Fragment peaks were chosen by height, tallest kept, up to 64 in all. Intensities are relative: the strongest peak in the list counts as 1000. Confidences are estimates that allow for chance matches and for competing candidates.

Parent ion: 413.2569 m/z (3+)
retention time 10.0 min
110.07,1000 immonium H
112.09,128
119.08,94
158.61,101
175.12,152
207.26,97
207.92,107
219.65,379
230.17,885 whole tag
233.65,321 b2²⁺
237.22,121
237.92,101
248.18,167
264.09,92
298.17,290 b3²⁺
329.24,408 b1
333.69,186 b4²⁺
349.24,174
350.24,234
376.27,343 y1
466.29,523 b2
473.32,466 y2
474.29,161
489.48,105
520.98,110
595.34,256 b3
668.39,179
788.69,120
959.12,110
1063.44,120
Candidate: [TMT6plex]-VHEAVPK[TMT6plex] - high
Elemental formula: C51[13C]8H98N12[15N]2O14 | Monoisotopic mass: 1236.7596 Da | Precursor mass error: -8.7 ppm | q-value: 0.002

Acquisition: Protein digestion was performed with trypsin. MS2 fragmentation method: HCD.